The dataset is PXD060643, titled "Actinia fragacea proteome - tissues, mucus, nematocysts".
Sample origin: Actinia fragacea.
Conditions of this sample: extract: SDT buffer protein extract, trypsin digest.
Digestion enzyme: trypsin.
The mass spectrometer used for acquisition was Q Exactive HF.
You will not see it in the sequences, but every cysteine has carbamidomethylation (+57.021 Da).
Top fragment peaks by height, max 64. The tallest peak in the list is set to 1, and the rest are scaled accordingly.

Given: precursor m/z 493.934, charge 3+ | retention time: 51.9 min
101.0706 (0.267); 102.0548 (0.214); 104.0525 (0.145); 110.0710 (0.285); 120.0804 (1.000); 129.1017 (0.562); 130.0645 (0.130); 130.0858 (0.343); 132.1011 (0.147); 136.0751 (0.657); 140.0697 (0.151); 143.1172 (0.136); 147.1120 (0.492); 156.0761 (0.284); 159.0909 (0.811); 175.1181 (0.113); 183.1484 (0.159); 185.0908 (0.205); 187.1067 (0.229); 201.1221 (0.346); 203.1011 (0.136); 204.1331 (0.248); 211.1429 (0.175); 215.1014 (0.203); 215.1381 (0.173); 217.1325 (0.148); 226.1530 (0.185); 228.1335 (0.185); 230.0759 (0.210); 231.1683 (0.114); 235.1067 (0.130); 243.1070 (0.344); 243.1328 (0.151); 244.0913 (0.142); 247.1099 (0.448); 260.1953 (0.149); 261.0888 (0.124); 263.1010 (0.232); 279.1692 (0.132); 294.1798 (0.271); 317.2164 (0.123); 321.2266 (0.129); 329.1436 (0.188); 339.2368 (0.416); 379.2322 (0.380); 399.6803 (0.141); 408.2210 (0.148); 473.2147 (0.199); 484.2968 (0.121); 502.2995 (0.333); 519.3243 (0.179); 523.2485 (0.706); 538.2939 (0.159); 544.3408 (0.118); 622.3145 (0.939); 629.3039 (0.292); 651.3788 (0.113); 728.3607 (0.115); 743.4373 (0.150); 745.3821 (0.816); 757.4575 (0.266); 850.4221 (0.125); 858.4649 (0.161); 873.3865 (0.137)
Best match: KPIYQDLVDNFK
Reliability: 99%
Other candidates: n/a
Calculated mass: 1478.7769 Da; Explained intensity: 53%; Order taken from the database: K1-P2
Fragment assignments:
101.0706	imm Q
120.0804	imm F
129.1017	y1-H2O
130.0858	y1-NH3
136.0751	imm Y
147.1120	y1
183.1484	internal PI-CO
187.1067	internal VD-CO
211.1429	internal PI
215.1014	internal VD
226.1530	b2
230.0759	internal DN
244.0913	internal QD
294.1798	y2
321.2266	b3-H2O
329.1436	internal VDN
339.2368	b3
408.2210	y3
502.2995	b4
523.2485	y4
622.3145	y5
728.3607	b6-NH3
745.3821	b6
850.4221	y7
858.4649	b7